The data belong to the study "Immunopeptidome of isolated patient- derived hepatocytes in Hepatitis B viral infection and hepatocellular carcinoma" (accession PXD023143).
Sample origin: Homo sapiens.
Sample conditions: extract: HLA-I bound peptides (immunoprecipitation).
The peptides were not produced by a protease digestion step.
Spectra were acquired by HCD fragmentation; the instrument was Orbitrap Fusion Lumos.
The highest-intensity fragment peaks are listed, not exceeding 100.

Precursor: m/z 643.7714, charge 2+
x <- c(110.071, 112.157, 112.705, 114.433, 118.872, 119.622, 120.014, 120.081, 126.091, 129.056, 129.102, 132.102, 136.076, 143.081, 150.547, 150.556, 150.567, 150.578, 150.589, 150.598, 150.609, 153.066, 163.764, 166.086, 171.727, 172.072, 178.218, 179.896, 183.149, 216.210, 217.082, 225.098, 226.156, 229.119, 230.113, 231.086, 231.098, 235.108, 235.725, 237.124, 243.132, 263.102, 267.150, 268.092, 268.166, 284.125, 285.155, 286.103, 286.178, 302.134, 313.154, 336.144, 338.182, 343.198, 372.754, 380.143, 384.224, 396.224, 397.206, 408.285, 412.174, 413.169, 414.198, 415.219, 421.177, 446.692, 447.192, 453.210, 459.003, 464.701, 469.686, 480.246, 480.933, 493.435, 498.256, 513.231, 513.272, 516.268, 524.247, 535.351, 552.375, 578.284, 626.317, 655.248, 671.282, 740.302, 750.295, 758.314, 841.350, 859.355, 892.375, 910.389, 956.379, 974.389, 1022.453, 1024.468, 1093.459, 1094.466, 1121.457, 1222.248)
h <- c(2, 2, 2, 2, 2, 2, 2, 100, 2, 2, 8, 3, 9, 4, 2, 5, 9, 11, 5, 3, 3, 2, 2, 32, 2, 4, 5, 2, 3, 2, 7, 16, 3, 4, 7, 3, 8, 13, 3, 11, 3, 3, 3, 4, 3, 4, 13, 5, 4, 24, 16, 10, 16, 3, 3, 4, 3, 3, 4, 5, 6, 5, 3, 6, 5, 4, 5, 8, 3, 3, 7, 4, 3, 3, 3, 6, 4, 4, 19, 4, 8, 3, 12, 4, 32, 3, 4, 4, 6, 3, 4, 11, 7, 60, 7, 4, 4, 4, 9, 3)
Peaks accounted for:
mz,ion
166.086,y1 +F
313.154,y2 +F
225.098,b2 +SH
338.182,b3 +I
453.210,b4 +D
524.247,b5 +A
671.282,b6 +M(+15.99)
336.144,b6 2+
758.314,b7 +S
859.355,b8 +T
974.389,b9 +D
1121.457,b10 +F
740.302,b7-H2O
841.350,b8-H2O
421.177,b8-H2O 2+
910.389,b9-CH4SO
956.379,b9-H2O
1093.459,a10
217.082,internal-TD
229.119,internal-ID
235.108,internal-DF-CO
263.102,internal-DF
447.192,internal-IDAM(+15.99)
110.071,immonium H
120.081,immonium F
1094.466,a10 M+1
Top candidate: SHIDAM(+15.99)STDFF
Reliability: near certain
Mods: oxidation on M6; Formula: C56H79N13O20S; Precursor error: -0.2 ppm; Explained intensity: 54%; Taxon: Homo sapiens; Measured neutral mass: 1285.528 Da; Order not fixed by the main ion series: S1-H2